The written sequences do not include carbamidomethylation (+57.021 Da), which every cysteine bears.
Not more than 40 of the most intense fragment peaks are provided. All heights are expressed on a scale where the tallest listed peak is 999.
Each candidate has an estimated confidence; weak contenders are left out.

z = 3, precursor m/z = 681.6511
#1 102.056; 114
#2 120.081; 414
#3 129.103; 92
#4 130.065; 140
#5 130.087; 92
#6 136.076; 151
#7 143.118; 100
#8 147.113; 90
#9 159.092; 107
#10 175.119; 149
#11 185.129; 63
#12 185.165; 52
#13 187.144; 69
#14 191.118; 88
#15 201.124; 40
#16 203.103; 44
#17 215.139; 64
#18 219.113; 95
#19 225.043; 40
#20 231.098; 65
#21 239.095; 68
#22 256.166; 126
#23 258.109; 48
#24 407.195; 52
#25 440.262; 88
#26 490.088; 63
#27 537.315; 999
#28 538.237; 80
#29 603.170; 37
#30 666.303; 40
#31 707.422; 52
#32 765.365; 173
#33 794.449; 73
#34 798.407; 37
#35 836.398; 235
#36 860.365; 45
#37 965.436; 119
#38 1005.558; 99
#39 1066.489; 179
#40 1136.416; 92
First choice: FAEGAEWSVTEAVQMMEK
Posterior probability: 90%
PTMs: none; Monoisotopic mass: 2041.9125 Da; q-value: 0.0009; Taxon: Trypanosoma brucei; Precursor neutral mass: 2041.931 Da; Order not shown by the fragments: F1-A2, E3-V9, M16-E17
Peak labels: 120.081 (imm. F), 836.398 (y7), 1066.489 (y9), 765.365 (y6), 965.436 (y8), 102.056 (imm. E), 159.092 (imm. W), 219.113 (b2), 129.103 (y1-H2O), 130.087 (y1-NH3), 147.113 (y1), 191.118 (a2), 538.237 (y4), 407.195 (y3), 258.109 (int. AEG), 860.365 (b8-H2O), 666.303 (y5)

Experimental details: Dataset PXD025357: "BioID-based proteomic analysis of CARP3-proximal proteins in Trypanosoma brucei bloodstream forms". Material from Trypanosoma brucei was analysed. Recorded for this sample: material: cells; time: bloodstream form. The enzyme used for digestion was trypsin. Instrument of acquisition: Q Exactive. Fragment peaks have been charge-reduced to 1+ wherever their charge could be determined.